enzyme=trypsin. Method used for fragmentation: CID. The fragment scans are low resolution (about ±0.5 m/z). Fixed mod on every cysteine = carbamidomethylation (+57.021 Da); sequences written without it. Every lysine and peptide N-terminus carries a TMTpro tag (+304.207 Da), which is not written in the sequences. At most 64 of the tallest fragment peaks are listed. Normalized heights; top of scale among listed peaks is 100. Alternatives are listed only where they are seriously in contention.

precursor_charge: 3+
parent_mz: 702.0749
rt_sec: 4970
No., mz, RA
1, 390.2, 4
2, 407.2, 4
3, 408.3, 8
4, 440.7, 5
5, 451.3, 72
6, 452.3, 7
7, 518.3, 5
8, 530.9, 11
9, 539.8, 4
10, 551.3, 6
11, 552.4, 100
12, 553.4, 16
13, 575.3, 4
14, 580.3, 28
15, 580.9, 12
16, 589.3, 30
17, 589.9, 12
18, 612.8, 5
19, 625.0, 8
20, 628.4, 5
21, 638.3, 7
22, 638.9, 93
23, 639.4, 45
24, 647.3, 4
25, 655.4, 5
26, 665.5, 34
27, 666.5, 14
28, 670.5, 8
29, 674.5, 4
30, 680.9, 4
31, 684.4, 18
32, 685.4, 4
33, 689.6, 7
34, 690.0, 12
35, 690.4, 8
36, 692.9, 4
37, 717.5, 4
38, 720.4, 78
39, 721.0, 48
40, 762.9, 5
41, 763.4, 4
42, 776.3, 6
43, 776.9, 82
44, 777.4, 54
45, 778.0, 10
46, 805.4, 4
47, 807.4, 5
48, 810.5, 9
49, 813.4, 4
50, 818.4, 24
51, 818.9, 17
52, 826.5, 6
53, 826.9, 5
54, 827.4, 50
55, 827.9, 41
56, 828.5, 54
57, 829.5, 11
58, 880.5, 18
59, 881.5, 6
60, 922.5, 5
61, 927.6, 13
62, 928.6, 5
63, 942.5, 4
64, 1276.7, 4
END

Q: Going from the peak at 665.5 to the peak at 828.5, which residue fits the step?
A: Between the peaks lies a gap of 163.0, matching tyrosine (Y), for which the residue mass is 163.1.

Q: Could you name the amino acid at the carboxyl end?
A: Lysine, i.e. K.

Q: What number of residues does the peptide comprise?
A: 12 residues.

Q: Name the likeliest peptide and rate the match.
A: HQFYPTVVYLTK [firm, 99%]

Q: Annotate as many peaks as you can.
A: [(552.4, "y2"), (638.9, "b8²⁺"), (776.9, "b10²⁺"), (720.4, "b9²⁺"), (451.3, "y1"), (828.5, "y4"), (827.4, "b11²⁺"), (665.5, "y3"), (589.3, "b7²⁺"), (580.3, "b7-H2O²⁺"), (818.4, "b11-H2O²⁺"), (880.5, "b4"), (553.4, "y2 13C"), (666.5, "y3 13C"), (927.6, "y5"), (530.9, "b6-H2O²⁺"), (829.5, "y4 13C"), (810.5, "y4-H2O"), (452.3, "y1 13C"), (881.5, "b4 13C"), (440.7, "b4²⁺"), (928.6, "y5 13C"), (612.8, "y8²⁺"), (539.8, "b6²⁺"), (1276.7, "b8"), (717.5, "b3")]

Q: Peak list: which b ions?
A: b3, b4, b6, b7, b8, b9, b10 and b11.

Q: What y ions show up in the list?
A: y1, y2, y3, y4, y5 and y8.

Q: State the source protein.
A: E3 ubiquitin-protein ligase synoviolin (SYVN1, Q86TM6), residues 27 to 38.